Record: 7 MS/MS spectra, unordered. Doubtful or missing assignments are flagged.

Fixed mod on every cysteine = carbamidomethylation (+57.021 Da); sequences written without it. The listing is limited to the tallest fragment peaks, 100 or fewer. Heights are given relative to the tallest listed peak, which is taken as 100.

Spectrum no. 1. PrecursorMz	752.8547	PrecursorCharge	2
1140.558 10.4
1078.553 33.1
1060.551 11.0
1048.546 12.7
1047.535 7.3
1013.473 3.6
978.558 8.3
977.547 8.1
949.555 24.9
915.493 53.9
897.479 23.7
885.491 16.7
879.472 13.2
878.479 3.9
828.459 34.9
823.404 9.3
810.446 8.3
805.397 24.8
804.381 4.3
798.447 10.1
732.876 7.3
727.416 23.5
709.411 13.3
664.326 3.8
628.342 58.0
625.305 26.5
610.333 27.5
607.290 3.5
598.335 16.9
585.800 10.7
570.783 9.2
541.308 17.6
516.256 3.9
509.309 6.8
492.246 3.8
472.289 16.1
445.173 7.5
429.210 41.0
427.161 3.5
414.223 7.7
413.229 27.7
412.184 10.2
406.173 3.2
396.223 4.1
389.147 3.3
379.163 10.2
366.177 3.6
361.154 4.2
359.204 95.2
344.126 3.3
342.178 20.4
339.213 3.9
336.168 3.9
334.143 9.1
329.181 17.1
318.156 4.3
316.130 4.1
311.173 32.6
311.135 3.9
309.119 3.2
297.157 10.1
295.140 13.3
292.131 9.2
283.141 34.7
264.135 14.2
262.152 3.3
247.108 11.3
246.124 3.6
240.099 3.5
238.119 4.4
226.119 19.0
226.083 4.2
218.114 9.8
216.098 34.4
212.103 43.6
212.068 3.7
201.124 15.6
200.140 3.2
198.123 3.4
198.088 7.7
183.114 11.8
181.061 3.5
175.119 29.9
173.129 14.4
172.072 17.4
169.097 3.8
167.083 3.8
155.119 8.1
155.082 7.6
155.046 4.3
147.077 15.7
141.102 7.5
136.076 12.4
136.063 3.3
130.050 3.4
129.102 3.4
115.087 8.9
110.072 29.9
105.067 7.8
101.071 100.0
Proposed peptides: {"LSQYSTVSS[Phospho]IPSR": "85%", "LSQYSTVS[Phospho]SIPSR": "10%"}
Molecular formula: C61H102N17O25P
Share of listed intensity explained: 42%
Protein: SH3 domain-containing protein (NCU03113, Q7SFY1)
Location: 57-69
Identified fragments (top candidate): imm Q (101.071), y3 (359.204), y6-H3PO4 (628.342), y9-H3PO4 (915.493), y8-H3PO4 (828.459), y10-H3PO4 (1078.553), b3-H2O (311.173), y1 (175.119), y7-H3PO4 (727.416), y3-NH3 (342.178), y5-H3PO4 (541.308), b3 (329.181), y4 (472.289), b2 (201.124), a2 (173.129), imm Y (136.076), b2-H2O (183.114), internal SQY (379.163), internal SQY-H2O (361.154), b4 (492.246), y9 (1013.473), y2 (262.152)

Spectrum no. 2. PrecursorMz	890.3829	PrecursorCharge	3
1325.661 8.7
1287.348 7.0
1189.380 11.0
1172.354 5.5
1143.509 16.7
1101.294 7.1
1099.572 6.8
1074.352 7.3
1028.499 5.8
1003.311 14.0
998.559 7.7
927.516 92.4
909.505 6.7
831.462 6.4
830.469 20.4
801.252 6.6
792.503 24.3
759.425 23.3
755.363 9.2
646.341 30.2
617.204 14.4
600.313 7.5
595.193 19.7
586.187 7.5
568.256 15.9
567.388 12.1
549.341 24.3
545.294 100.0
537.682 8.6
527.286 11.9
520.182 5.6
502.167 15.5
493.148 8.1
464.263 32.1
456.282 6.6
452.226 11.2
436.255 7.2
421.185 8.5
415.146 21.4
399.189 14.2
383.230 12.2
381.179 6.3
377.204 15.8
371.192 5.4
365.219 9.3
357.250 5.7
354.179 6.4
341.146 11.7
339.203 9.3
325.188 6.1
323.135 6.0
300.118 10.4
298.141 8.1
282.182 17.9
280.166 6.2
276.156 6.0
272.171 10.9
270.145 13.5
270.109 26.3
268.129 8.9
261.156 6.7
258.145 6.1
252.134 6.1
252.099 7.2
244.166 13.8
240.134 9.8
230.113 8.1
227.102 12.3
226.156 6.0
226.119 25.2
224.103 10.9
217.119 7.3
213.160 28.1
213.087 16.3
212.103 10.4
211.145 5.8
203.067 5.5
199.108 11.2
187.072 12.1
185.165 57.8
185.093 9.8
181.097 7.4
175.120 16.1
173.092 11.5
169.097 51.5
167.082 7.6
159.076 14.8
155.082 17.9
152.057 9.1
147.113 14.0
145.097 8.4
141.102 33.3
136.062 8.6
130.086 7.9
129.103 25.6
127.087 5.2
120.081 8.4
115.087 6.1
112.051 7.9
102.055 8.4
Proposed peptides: {"LVPDSDSDSDSDADAT[Phospho]APALTPATEK": "25%", "LVPDSDS[Phospho]DSDSDADATAPALTPATEK": "15%", "LVPDSDSDSDS[Phospho]DADATAPALTPATEK": "15%", "LVPDS[Phospho]DSDSDSDADATAPALTPATEK": "15%"}
Identified fragments (top candidate): y5 (545.294), y9 (927.516), a2 (185.165), y9++ (464.263), y6 (646.341), b2 (213.160), y1-H2O (129.103), y7 (759.425), internal PDSD (415.146), y8 (830.469), internal PAL (282.182), y3 (377.204), internal PDSDSD (617.204), internal VPDS (399.189), y1 (147.113), internal TPA (270.145), internal PALT (383.230), y5-H2O (527.286), internal PDS (300.118), internal APA (240.134), imm E (102.055), y1-NH3 (130.086), y10 (998.559), y9-H2O (909.505), internal TPA-H2O (252.134), y2-H2O (258.145), y2 (276.156), internal TPAT (371.192)

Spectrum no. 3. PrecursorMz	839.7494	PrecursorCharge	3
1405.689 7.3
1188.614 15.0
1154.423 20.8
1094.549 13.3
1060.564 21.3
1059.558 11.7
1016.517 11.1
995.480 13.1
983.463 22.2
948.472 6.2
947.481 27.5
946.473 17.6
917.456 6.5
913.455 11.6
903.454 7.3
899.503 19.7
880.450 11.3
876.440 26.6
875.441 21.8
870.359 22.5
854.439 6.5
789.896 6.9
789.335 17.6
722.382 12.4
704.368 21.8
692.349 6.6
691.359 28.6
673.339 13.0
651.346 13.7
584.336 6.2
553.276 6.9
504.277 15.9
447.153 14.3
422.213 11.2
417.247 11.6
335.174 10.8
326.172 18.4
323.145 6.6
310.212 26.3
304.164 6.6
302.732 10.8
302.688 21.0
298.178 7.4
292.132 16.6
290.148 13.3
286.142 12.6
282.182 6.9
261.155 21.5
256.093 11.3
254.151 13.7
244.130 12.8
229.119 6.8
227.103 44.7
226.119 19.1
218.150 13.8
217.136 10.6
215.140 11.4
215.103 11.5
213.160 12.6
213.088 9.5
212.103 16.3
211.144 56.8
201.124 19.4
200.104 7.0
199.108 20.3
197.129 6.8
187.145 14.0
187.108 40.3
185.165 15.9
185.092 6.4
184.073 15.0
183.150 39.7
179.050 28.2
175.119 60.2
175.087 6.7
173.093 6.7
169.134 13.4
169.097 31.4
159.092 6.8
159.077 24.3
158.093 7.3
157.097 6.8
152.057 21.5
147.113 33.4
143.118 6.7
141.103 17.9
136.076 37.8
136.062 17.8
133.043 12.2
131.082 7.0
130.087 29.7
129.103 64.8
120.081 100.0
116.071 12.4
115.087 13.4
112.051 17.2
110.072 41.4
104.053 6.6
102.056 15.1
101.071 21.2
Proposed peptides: {"GHQVS[Phospho]TVPEVPLVVDSAAFSGVNK": "65%", "GHQVST[Phospho]VPEVPLVVDSAAFSGVNK": "35%"}
Protein: 60S ribosomal protein L4-A (NCU03757, Q1K7B7)
Location: 140-163
Identified fragments (top candidate): imm F (120.081), y1-H2O (129.103), imm H (110.072), y1 (147.113), y1-NH3 (130.087), b7-H3PO4 (691.359), internal VPL (310.212), y7-H2O (704.368), y2 (261.155), imm Q (101.071), y6++ (326.172), b7 (789.335), y5 (504.277), imm E (102.056), y6 (651.346), internal AAF (290.148), y11 (1094.549), y10 (995.480), y2-NH3 (244.130), y7 (722.382), y4 (417.247), y9 (880.450), b4 (422.213), b10-H3PO4 (1016.517), internal TVP (298.178), b13-H2O (1405.689), y2++ (131.082), b3 (323.145), b9-H3PO4 (917.456)

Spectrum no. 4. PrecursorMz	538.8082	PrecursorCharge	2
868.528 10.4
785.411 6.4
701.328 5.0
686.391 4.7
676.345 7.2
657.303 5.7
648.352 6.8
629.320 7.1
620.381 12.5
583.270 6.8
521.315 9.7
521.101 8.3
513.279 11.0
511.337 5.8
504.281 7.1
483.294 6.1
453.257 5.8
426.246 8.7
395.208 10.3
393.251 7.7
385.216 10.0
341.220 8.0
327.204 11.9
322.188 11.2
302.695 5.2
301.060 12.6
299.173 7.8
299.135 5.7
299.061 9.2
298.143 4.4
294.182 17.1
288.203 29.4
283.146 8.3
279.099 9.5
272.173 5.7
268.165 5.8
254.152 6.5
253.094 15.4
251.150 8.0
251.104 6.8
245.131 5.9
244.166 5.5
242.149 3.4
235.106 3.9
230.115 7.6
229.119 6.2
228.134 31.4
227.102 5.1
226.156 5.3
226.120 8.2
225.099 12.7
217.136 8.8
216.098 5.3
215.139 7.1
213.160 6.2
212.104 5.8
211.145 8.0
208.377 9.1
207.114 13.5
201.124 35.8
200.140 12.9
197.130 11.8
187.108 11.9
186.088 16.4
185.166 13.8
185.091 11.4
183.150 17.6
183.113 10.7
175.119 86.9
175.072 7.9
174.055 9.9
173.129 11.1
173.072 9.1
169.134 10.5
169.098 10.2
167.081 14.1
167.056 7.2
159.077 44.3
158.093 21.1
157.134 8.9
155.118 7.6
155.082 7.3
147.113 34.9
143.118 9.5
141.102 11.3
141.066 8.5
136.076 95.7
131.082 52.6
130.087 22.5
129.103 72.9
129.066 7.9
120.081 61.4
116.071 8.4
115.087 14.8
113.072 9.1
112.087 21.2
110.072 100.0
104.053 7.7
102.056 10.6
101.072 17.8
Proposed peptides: {"SAANIVQVFK": "99%"}
Molecular formula: C49H81N13O14
Share of listed intensity explained: 26%
Protein: DNA-directed RNA polymerase subunit beta (NCU05120, Q7RYF4)
Location: 266-275
Identified fragments: y1-H2O (129.103), imm F (120.081), a2 (131.082), b2 (159.077), y1 (147.113), y1-NH3 (130.087), imm Q (101.072), y2 (294.182), y5 (620.381), y4 (521.315), b2-H2O (141.066), y3 (393.251), b3 (230.115), y4-NH3 (504.281), b3-H2O (212.104)

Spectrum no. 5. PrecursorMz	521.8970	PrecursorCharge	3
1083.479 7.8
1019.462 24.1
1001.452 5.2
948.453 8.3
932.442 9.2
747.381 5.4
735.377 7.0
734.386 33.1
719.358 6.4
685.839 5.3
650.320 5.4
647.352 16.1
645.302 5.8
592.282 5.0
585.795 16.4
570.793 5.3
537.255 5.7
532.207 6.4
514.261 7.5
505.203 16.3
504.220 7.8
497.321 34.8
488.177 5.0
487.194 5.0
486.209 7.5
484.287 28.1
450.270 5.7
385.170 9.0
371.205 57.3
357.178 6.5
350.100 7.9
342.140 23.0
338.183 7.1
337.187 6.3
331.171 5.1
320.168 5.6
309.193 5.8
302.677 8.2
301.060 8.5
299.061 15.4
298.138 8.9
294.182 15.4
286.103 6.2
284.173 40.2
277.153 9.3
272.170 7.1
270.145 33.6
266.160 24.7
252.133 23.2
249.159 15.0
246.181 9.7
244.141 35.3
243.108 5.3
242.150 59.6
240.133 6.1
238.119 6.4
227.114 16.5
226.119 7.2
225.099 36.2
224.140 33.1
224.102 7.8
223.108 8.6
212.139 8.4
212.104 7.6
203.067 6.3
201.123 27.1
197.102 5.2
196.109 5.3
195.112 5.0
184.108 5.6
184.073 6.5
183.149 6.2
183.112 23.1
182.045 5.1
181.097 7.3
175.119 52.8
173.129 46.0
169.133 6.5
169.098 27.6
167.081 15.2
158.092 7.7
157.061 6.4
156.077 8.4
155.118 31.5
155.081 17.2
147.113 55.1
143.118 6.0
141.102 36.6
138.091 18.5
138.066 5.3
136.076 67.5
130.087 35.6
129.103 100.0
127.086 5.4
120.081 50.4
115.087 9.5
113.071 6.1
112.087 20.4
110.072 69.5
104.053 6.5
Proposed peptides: {"ISS[Phospho]ISDM[Oxidation]SYLSHK": "70%", "IS[Phospho]SISDM[Oxidation]SYLSHK": "20%", "ISSIS[Phospho]DM[Oxidation]SYLSHK": "5%"}
Protein: Acetyl-CoA carboxylase (NCU08535, Q7SBL5)
Location: 1162-1174
Identified fragments (top candidate): y1-H2O (129.103), imm H (110.072), imm Y (136.076), y3 (371.205), y1 (147.113), a2 (173.129), y2 (284.173), y1-NH3 (130.087), b3-H3PO4 (270.145), y6 (734.386), y4 (484.287), b2 (201.123), y2-H2O (266.160), b2-H2O (183.112), y5 (647.352), y8-CH4SO (932.442), internal SDM[Oxidation] (350.100), y9 (1083.479), internal LSH (338.183), imm M (104.053)

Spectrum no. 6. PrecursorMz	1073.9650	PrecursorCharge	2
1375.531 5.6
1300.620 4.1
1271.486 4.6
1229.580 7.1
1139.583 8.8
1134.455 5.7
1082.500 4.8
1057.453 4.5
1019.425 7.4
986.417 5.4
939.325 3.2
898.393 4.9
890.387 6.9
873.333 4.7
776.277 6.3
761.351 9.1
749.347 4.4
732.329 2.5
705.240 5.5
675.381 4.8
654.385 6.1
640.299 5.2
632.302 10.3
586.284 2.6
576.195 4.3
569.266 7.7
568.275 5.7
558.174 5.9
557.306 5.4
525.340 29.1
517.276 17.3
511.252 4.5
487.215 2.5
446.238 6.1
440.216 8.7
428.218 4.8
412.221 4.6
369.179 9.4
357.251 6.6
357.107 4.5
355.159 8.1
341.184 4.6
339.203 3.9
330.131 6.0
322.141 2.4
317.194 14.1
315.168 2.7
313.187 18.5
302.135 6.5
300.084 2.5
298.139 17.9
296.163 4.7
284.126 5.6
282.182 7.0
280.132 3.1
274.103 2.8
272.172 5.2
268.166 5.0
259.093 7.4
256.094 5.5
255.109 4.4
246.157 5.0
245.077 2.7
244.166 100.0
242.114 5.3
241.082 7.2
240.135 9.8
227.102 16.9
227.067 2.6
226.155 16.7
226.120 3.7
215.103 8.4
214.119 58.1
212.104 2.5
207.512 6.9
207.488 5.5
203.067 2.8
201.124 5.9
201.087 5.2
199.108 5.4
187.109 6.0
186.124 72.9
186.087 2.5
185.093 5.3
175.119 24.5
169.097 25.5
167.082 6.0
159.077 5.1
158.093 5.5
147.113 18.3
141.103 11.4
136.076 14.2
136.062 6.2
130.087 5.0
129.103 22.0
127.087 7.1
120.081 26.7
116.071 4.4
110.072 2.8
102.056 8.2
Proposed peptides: {"NVVDSAYAFS[Phospho]DEDEPAIPK": "99%"}
Molecular formula: C91H136N21O37P
Share of listed intensity explained: 61%
Protein: Uncharacterized protein (NCU03123, Q7SFX1)
Location: 754-772
Identified fragments: y2 (244.166), a2 (186.124), b2 (214.119), y5 (525.340), imm F (120.081), internal PA (169.097), y1-H2O (129.103), b3 (313.187), y1 (147.113), internal EPA (298.139), internal EP (227.102), y2-H2O (226.155), imm Y (136.076), internal PA-CO (141.103), internal VD (215.103), imm E (102.056), y11-H3PO4 (1229.580), internal PAI (282.182), y3 (357.251), internal VDS (302.135), y6 (654.385), internal VD-CO (187.109), b6-H2O (568.275), b10 (1134.455), internal VDS-H2O (284.126), internal DSA-H2O (256.094), internal EP-CO (199.108), internal SA (159.077), y1-NH3 (130.087), y10-H3PO4 (1082.500), b4 (428.218), b3-NH3 (296.163), b7 (749.347), internal EPA-H2O (280.132), internal DS (203.067), internal DSA (274.103), internal DE (245.077), b6 (586.284), internal DE-H2O (227.067), internal SAY (322.141)

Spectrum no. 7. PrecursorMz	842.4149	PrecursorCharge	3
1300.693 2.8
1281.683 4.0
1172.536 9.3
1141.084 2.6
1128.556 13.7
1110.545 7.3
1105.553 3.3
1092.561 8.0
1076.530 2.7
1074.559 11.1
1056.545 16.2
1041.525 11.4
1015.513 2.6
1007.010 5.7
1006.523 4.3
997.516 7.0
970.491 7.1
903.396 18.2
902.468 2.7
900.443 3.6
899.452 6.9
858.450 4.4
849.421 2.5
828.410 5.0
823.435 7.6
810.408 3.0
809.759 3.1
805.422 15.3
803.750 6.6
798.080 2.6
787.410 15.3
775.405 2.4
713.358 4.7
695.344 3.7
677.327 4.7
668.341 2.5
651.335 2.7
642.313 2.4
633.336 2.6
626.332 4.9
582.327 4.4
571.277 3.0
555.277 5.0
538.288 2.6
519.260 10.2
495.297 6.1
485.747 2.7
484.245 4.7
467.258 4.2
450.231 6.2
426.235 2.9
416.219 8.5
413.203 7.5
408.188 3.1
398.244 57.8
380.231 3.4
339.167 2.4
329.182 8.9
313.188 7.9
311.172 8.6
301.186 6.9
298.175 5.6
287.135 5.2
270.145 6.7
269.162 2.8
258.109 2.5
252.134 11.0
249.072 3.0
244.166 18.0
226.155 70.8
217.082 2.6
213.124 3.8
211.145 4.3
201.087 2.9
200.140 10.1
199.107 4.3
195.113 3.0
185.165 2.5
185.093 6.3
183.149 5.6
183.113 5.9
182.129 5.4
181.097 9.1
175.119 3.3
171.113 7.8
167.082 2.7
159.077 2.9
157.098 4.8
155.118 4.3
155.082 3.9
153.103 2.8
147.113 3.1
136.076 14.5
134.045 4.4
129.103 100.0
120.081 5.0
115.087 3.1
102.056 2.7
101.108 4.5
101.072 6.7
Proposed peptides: {"KAESPLSDAAASPKPTAPGPSS[Phospho]PGPK": "90%"}
Molecular formula: C106H174N29O40P
Share of listed intensity explained: 67%
Protein: S-adenosyl-L-methionine-dependent methyltransferase (NCU08988, Q7S2Y1)
Location: 8-33
Identified fragments: y1-H2O (129.103), y2-H2O (226.155), y4 (398.244), y9 (903.396), y2 (244.166), y9-H3PO4 (805.422), b12 (1128.556), b11 (1041.525), y12-H3PO4 (1074.559), internal PGP (252.134), b2 (200.140), y12 (1172.536), b3 (329.182), b3-H2O (311.172), b4 (416.219), b24-H3PO4++ (1092.561), internal SPK (313.188), internal PLSD (413.203), b12-H2O (1110.545), b10 (970.491), y3 (301.186), b9 (899.452), internal PTA (270.145), b9++ (450.231), internal PKPTA (495.297), b2-NH3 (183.113), internal SPL (298.175), b2-H2O (182.129), b8 (828.410), internal PLSDAA (555.277), internal PLSDA (484.245), a1 (101.108), y22-H3PO4++ (1006.523), y5-H3PO4 (467.258), y4-H2O (380.231), p-H3PO4+++ (809.759), y1 (147.113), b8-H2O (810.408), imm E (102.056), b10++ (485.747), b25-H3PO4++ (1141.084), b22-H3PO4++ (1015.513), b14-H2O++ (668.341), internal DAA (258.109), y18++ (849.421), internal PGPS (339.167), y13-NH3++ (642.313)

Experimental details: Species sampled: Neurospora crassa. The digest was prepared with trypsin. Instrument = Q Exactive.